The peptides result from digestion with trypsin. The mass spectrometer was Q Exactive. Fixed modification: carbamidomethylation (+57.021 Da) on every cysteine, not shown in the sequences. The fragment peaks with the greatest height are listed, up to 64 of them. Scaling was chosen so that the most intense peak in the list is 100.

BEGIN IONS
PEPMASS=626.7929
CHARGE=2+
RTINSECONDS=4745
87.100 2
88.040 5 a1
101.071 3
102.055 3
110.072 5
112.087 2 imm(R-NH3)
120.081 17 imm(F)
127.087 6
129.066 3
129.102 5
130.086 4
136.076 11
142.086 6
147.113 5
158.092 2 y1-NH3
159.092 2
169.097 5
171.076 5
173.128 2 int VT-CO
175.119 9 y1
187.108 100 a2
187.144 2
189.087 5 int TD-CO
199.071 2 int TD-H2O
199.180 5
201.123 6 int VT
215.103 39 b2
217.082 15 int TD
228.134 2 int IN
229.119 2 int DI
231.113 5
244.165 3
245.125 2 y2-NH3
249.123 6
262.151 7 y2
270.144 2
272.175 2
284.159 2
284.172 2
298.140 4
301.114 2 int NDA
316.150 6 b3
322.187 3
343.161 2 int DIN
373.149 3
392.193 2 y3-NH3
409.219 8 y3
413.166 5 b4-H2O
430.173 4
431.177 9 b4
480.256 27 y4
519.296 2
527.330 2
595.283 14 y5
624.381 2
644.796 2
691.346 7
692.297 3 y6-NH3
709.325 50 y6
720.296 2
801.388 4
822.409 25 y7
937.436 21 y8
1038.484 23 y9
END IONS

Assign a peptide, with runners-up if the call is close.
DVTDINDAFSR
Conf.: 99%
Other contenders: -

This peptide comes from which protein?
Beta-hexosaminidase (hexb, A0A8P4KP05), residues 520 to 530.

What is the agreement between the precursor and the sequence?
The calculated m/z comes out at 626.7938, for an error of -1.5 ppm.

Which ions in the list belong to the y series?
y1, y2, y3, y4, y5, y6, y7, y8 and y9.

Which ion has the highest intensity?
Peak m/z 187.108 -> a2: the first 2 residues (DV), charge 1+, minus CO.